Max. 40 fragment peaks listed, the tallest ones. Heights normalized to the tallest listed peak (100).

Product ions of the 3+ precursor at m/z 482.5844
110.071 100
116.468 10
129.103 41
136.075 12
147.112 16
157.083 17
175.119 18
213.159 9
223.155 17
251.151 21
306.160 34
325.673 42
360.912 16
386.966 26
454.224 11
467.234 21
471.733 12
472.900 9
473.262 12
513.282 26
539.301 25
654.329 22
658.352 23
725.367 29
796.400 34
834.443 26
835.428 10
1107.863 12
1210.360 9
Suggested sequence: HLVYHAADLHNR (prob. 99%)
Mods: none
Precursor mass error: -0.7 ppm
Matched intensity: 59%
Protein match: Short chain acyl-CoA dehydrogenase (BATR1942_10380, A0ABN3ZBW4)
Location: 295-306
Protein's organism: Bacillus atrophaeus
Neutral mass: 1444.731 Da
Stretches of unproven order: H1-L2, V3-Y4, L9-N11
Ions assigned: 110.071 is immonium H | 325.673 is b5 2+ | 796.400 is y7 | 725.367 is y6 | 513.282 is b4 | 539.301 is y4 | 654.329 is y5 | 251.151 is b2 | 467.234 is y8 2+ | 175.119 is y1 | 223.155 is a2 | 136.075 is immonium Y | 454.224 is b8 2+ | 213.159 is internal-LV

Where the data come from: The sample is from Bacillus atrophaeus ATCC 9372. Conditions of this sample: strain: ATCC 9372; material: spores; extract: SDS-PAGE single band, trypsin digest. The digest was prepared with trypsin. Which instrument? Q Exactive HF.